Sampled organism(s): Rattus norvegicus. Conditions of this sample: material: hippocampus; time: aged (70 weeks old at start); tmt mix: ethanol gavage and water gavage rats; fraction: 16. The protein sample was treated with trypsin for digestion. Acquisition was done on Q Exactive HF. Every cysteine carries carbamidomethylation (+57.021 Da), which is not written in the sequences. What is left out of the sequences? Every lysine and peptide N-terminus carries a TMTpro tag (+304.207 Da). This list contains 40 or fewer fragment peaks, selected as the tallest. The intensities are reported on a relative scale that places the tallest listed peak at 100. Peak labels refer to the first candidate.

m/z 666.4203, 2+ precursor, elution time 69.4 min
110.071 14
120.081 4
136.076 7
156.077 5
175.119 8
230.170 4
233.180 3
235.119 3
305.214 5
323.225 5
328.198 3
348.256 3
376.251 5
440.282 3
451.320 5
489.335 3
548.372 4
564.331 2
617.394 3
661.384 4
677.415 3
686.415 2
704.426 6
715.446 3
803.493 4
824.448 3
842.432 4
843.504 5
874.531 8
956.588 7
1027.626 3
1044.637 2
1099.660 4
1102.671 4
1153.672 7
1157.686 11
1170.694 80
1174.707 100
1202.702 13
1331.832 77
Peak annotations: 175.119 (y1) | 715.446 (y7) | 843.504 (y8) | 956.588 (y9) | 376.251 (b1) | 489.335 (b2) | 617.394 (b3) | 704.426 (b4) | 803.493 (b5) | 874.531 (b6) | 1044.637 (b8) | 328.198 (y3-NH3) | 686.415 (b4-H2O) | 348.256 (a1) | 1331.832 (precursor) | 305.214 (cleaved tag)
Candidate sequences:
  ALQSVALGLR | high
Formula: C53[13C]7H107N15[15N]2O16
Source protein: IQ motif containing GTPase activating protein 1 (Iqgap1, A0A8I6AJK7)
Neutral mass: 1330.826 Da
Residues whose order the peaks leave open: L7-G8